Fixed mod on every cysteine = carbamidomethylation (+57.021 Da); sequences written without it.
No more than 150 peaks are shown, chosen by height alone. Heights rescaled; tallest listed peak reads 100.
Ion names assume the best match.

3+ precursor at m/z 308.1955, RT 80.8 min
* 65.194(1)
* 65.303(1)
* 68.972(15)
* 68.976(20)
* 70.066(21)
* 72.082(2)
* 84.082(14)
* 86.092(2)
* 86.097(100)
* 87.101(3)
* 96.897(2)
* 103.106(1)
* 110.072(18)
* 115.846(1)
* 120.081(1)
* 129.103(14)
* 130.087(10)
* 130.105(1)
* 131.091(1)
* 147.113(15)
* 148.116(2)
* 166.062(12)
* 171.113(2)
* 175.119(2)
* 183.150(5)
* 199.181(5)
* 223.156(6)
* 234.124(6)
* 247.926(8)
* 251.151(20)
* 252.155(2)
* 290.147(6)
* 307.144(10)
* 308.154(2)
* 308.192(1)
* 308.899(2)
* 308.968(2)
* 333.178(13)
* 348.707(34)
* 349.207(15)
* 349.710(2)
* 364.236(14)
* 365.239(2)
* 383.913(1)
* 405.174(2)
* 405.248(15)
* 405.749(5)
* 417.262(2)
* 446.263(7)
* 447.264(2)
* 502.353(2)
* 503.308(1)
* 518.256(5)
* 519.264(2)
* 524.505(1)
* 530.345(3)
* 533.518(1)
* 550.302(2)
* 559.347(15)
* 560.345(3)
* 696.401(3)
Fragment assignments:
147.113  y1
333.178  y3
446.263  y4
559.347  y5
696.401  y6
348.707  y6++
405.248  y7++
364.236  b3
129.103  y1-H2O
130.087  y1-NH3
199.181  a2
171.113  internal LG
223.156  internal IH-CO
251.151  internal IH
84.082  imm. K-NH3
86.097  imm. L/I
110.072  imm. H
87.101  imm. L/I iso1
130.105  y1-H2O iso1
131.091  y1-NH3 iso1
148.116  y1 iso1
252.155  internal IH iso1
349.207  y6++ iso1
349.710  y6++ iso2
365.239  b3 iso1
405.749  y7++ iso1
447.264  y4 iso1
560.345  y5 iso1
Call: LIHLLGEK
Assignment confidence: strong, 90%
Runners-up: ILHILGEK [very weak, 10%]
I/L variants: identical fragment masses.
Explained intensity: 70%
Cleavages seen: 6 of 7
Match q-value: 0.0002
Neutral mass: 921.565 Da

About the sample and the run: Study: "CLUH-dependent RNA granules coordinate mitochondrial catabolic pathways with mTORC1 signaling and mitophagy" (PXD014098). Sample: Mus musculus. Experimental condition: material: primary hepatocytes; genotype: liver-specific Cluh knockout. Digestion of the proteins employed trypsin. Data were collected with HCD fragmentation on Q Exactive.